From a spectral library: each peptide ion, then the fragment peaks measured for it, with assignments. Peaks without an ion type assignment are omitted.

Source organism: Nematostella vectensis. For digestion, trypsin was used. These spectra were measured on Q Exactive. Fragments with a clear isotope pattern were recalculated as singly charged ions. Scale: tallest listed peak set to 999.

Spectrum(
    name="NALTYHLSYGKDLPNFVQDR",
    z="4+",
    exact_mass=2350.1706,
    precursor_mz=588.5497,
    mz=np.array([175.119, 186.087, 308.124, 402.177, 418.206, 517.275, 646.336, 664.338, 778.385, 875.438, 1103.546, 1288.665, 1451.737, 1538.758, 1651.839, 1788.908, 2166.099]),
    height=np.array([322, 139, 93, 97, 323, 278, 96, 327, 210, 999, 141, 93, 70, 347, 206, 373, 152]),
    label=["y1", "b2", "internal-SYG", "internal-TYH", "y3", "y4", "y5-H2O", "y5", "y6", "y7", "y9", "y11", "y12", "y13", "y14", "y15", "y18"]
)
Estimated probability: 99%

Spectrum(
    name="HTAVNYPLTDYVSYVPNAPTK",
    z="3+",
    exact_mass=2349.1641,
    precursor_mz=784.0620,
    mz=np.array([283.139, 345.213, 416.250, 427.219, 523.263, 627.346, 668.312, 686.326, 726.417, 889.476, 896.461, 976.509, 1056.528, 1075.577, 1112.540, 1275.597]),
    height=np.array([95, 276, 118, 181, 142, 999, 166, 709, 271, 240, 233, 702, 261, 134, 538, 242]),
    label=["internal-PNA", "y3", "y4", "internal-PLTD", "b5", "y6", "b6-H2O", "b6", "y7", "y8", "b8", "y9", "y19 2+", "y10", "b10", "b11"]
)
Estimated probability: 99%

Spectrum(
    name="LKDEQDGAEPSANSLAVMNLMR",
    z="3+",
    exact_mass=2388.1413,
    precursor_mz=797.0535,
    mz=np.array([167.081, 171.112, 175.119, 185.092, 242.185, 244.092, 306.158, 315.165, 370.171, 373.134, 419.241, 457.204, 533.286, 570.288, 614.312, 664.326, 678.307, 702.359, 729.336, 763.395, 834.431, 840.377, 857.404, 947.515, 968.426, 969.412, 986.442, 1034.545, 1131.559, 1148.585, 1170.520, 1219.621, 1241.563, 1306.654, 1386.682, 1403.708, 1424.624, 1442.632]),
    height=np.array([31, 25, 73, 43, 29, 36, 47, 22, 107, 26, 33, 68, 167, 24, 40, 473, 24, 58, 39, 510, 999, 23, 77, 254, 30, 31, 333, 205, 30, 149, 24, 25, 66, 38, 73, 52, 81, 113]),
    label=["internal-PS-H2O", "internal-AV", "y1", "internal-PS", "b2", "internal-QD", "y2", "internal-NSL", "internal-PSAN", "internal-DEQ", "y3", "internal-PSANS", "y4", "internal-PSANSL", "b5", "y5", "b13 2+", "y13 2+", "b6", "y6", "y7", "b8-NH3", "b8", "y8", "b9-H2O", "b9-NH3", "b9", "y9", "y10-NH3", "y10", "b11", "y11", "b12", "y12", "y13-NH3", "y13", "b14-H2O", "b14"]
)
Estimated probability: 99%

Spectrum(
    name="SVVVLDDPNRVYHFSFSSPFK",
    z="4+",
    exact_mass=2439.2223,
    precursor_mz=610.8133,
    mz=np.array([171.149, 185.165, 187.108, 199.144, 213.160, 217.134, 245.128, 286.176, 294.181, 344.145, 391.234, 443.216, 478.266, 565.297, 712.365, 799.397, 946.464, 973.472, 1083.528, 1712.852, 1827.878, 1942.907, 2037.992, 2055.989, 2155.055, 2254.130]),
    height=np.array([295, 85, 266, 135, 41, 29, 26, 113, 29, 18, 142, 20, 30, 26, 37, 187, 195, 69, 147, 858, 263, 316, 47, 999, 329, 181]),
    label=["internal-VV-CO", "internal-VL-CO", "b2", "internal-VV", "internal-VL", "internal-PF-CO", "internal-PF", "b3", "y2", "internal-LDD", "y3", "internal-VLDD", "y4", "y5", "y6", "y7", "y8", "b17-NH3 2+", "y9", "y14", "y15", "y16", "y17-H2O", "y17", "y18", "y19"]
)
Estimated probability: 99%

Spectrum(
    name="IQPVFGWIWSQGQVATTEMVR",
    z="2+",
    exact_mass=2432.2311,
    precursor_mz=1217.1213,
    mz=np.array([169.134, 175.118, 197.128, 214.155, 225.124, 242.151, 344.196, 391.175, 401.218, 405.227, 438.272, 504.257, 534.268, 585.336, 587.298, 635.326, 642.355, 700.380, 736.361, 807.401, 828.437, 906.469, 916.453, 941.511, 1034.520, 1091.552, 1208.609, 1219.609, 1306.642, 1475.682, 1492.721, 1605.792, 1791.894, 1848.887, 1995.961, 2192.092]),
    height=np.array([75, 77, 110, 26, 32, 220, 121, 77, 40, 26, 27, 22, 23, 22, 207, 26, 28, 258, 156, 191, 94, 82, 23, 77, 28, 353, 25, 137, 524, 27, 999, 238, 180, 228, 125, 397]),
    label=["internal-PV-CO", "y1", "internal-PV", "a2", "b2-NH3", "b2", "internal-PVF", "internal-FGW", "internal-PVFG", "y3", "b4", "internal-FGWI", "y4", "b5", "internal-PVFGW", "y5", "b6", "internal-PVFGWI", "y6", "y7", "b7", "y8", "y16-NH3 2+", "b8", "y9", "y10", "parent-NH3 2+", "y11", "y12", "y13-NH3", "y13", "y14", "y15", "y16", "y17", "y19"]
)
Estimated probability: 99%